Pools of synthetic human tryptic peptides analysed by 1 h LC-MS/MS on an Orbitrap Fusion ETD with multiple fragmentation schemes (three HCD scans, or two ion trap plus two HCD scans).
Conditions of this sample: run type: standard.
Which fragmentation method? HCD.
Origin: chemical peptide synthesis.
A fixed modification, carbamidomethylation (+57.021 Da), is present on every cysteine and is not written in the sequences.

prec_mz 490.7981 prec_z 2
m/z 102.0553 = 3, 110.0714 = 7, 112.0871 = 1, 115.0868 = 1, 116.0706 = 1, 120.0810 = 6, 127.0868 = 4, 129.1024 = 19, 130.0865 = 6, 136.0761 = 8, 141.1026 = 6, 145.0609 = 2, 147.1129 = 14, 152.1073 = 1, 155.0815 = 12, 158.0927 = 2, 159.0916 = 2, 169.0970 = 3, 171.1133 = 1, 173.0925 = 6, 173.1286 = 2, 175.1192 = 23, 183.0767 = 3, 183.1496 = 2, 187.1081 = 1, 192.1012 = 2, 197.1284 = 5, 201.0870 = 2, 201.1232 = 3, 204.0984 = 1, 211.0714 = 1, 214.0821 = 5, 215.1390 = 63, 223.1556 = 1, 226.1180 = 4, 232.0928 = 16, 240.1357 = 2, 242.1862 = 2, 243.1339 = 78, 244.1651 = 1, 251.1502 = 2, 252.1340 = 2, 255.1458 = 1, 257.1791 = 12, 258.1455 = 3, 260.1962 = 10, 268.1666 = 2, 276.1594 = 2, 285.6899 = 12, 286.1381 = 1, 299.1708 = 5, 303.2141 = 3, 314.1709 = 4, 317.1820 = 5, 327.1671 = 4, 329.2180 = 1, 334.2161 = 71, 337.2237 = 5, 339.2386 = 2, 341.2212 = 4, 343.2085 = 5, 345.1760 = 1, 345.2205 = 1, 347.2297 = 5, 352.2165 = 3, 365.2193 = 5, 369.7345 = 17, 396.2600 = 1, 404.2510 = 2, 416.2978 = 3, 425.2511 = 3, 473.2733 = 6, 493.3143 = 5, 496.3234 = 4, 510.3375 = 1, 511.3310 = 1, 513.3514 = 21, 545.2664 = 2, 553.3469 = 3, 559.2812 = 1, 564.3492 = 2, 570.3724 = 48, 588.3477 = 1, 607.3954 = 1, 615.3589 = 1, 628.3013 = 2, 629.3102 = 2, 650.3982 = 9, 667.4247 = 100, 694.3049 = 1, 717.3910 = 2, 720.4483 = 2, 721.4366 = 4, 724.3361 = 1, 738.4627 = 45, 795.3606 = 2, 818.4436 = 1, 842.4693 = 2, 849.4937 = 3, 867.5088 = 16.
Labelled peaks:
- y1 +R, 175.12
- y2 +K, 303.21
- y3 +L, 416.30
- y4 +P, 513.35
- y4++, 257.18
- y5 +G, 570.37
- y5++, 285.69
- y6 +P, 667.42
- y6++, 334.22
- y7 +A, 738.46
- y7++, 369.73
- y8 +E, 867.51
- b2 +LE, 243.13
- b3 +A, 314.17
- y1-NH3, 158.09
- y4-NH3, 496.32
- y5-NH3, 553.35
- y6-NH3, 650.40
- y7-NH3, 721.44
- y8-H2O, 849.49
- y8-H2O++, 425.25
- a2, 215.14
- int(PG-CO), 127.09
- int(AP-CO), 141.10
- int(PG), 155.08
- int(AP), 169.10
- int(EA-CO), 173.09
- int(EA-H2O), 183.08
- int(EA), 201.09
- int(APG), 226.12
- int(LK), 242.19
- int(PGP), 252.13
- int(GPL), 268.17
- int(PLK), 339.24
- int(PGPL), 365.22
- int(GPLK), 396.26
- int(PGPLK), 493.31
- E immonium, 102.06
- R-NH3 immonium, 112.09
Peptide candidates:
* LEAPGPLKR (confidence 0.99)
PTMs: none; Elemental formula: C44H77N13O12; Observed mass: 979.582 Da; Order taken from the database: none